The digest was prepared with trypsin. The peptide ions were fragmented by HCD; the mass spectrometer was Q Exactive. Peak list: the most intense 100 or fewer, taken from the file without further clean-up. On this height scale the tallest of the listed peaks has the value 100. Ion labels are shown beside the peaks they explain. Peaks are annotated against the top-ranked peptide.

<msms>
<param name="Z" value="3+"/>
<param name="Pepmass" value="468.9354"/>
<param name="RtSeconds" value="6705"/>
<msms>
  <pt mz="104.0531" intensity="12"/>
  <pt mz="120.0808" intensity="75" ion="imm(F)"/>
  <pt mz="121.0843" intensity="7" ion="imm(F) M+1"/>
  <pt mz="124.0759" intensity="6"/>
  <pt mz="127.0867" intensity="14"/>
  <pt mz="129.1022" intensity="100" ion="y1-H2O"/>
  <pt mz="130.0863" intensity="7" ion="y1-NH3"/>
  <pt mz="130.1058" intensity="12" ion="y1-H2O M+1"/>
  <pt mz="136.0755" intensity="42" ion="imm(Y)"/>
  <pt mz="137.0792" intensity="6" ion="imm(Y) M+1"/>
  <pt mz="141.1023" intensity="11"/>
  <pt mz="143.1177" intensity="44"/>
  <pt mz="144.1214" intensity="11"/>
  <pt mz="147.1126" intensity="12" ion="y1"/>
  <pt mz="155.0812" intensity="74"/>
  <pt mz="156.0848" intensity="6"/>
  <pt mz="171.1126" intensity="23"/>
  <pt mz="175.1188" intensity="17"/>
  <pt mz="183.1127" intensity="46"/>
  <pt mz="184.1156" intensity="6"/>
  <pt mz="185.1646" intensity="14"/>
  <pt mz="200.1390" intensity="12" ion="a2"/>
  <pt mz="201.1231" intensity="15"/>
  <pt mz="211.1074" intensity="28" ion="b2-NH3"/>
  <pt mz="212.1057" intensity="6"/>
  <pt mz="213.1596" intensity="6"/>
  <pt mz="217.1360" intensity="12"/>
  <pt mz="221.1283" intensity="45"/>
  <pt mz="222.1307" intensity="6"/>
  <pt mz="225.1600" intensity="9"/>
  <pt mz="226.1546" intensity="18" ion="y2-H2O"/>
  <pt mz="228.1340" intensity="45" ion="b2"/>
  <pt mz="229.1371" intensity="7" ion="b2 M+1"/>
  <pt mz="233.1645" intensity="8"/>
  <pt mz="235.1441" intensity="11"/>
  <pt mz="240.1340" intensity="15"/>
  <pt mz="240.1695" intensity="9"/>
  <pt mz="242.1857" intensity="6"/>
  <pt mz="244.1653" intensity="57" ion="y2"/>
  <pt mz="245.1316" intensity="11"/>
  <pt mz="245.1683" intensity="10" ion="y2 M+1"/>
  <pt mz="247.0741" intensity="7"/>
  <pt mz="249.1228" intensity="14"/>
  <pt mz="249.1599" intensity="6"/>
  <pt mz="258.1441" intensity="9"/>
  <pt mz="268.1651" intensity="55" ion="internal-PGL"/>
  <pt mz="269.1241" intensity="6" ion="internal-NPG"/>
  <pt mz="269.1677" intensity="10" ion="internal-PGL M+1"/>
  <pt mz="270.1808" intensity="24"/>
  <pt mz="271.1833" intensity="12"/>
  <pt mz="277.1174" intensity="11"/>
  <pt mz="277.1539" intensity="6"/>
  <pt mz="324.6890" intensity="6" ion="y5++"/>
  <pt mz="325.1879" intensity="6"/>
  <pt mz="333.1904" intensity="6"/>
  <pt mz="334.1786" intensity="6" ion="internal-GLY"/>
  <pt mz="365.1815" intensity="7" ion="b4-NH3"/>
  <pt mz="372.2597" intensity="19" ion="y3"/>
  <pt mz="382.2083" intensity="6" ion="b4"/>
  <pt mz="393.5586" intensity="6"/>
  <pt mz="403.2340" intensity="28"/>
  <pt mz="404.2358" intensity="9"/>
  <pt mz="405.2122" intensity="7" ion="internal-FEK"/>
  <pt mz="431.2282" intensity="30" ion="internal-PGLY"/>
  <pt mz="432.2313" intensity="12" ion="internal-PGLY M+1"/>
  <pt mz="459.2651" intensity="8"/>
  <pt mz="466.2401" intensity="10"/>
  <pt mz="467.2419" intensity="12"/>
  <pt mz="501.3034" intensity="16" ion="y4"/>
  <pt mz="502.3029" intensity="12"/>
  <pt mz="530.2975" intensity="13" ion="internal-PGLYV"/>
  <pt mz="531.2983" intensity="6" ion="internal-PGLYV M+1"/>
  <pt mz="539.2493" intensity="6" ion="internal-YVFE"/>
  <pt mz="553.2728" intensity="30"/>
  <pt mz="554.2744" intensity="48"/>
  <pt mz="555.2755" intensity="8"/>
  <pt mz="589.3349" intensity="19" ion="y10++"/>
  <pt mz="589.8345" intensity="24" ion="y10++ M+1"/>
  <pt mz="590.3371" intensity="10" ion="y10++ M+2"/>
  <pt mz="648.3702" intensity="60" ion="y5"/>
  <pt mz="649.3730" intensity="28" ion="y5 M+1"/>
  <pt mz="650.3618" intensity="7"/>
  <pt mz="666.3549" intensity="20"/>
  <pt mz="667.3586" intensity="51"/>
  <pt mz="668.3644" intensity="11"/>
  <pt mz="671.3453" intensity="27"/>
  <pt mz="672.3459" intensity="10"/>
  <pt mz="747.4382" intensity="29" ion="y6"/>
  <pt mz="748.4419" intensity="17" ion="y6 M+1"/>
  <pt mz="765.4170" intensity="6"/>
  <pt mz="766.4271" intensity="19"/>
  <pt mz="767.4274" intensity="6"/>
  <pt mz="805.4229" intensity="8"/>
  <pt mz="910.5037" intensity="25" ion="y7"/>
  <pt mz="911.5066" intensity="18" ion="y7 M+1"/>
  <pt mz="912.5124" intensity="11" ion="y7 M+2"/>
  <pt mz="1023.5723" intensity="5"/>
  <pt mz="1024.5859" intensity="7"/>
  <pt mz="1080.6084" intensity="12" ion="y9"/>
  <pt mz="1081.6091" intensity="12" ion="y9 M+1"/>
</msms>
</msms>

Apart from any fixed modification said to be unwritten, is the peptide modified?
The answer is no.

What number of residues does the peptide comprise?
Length: 12 residues.

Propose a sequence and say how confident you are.
INPGLYVFEKPK
Estimated confidence: 0.99
Runners-up: none in contention

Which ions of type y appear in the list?
y1, y2, y3, y4, y5, y6, y7, y9 and y10.

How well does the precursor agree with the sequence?
The m/z should be 468.9344 in theory, so the error is +2.2 ppm.

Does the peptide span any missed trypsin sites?
None were missed.